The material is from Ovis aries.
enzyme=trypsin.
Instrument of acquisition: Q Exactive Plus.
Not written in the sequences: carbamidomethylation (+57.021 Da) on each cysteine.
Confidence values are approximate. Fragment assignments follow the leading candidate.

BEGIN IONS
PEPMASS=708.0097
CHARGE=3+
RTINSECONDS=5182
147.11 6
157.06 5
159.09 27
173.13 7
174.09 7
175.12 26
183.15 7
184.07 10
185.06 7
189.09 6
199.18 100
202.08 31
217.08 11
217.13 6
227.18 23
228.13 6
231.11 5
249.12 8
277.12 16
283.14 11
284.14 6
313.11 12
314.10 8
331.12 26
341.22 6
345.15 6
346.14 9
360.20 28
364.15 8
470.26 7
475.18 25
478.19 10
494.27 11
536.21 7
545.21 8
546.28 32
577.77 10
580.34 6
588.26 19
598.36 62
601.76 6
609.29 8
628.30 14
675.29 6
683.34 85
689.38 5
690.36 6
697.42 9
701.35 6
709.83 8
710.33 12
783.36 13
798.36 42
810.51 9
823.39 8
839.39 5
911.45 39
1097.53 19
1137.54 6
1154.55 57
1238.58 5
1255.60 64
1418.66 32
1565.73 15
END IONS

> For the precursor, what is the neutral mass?
2121.007 Da [(m/z − 1.00728) × 3].

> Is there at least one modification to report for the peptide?
No, none to report.

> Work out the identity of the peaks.
y1 +R at 175.12 | y3 +GQ at 360.20 | y4 +W at 546.28 | y5 +H at 683.34 | y6 +D at 798.36 | y7 +L at 911.45 | y8 +W at 1097.53 | y9 +G at 1154.55 | y9^2 at 577.77 | y10 +T at 1255.60 | y10^2 at 628.30 | y11 +Y at 1418.66 | y11^2 at 709.83 | y12 +F at 1565.73 | y12^2 at 783.36 | b2 +LI at 227.18 | b3 +N at 341.22 | a2 at 199.18 | internal NS-CO at 174.09 | internal NS-H2O at 184.07 | internal SE-CO at 189.09 | internal NS at 202.08 | internal SE at 217.08 | internal IN at 228.13 | internal EF-CO at 249.12 | internal EF at 277.12 | internal NSE-H2O at 313.11 | internal NSE at 331.12 | internal TGW at 345.15 | internal SEF-H2O at 346.14 | internal SEF at 364.15 | internal NSEF at 478.19 | imm W at 159.09 | y11^2 13C at 710.33

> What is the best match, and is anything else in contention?
  LINSEFYTGWLDHWGQR: secure

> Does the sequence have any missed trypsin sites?
There are none.

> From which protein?
Uncharacterized protein (GLB1, A0AC11CM86), residues 646 to 662; the same sequence is also encoded elsewhere (other genes: 1).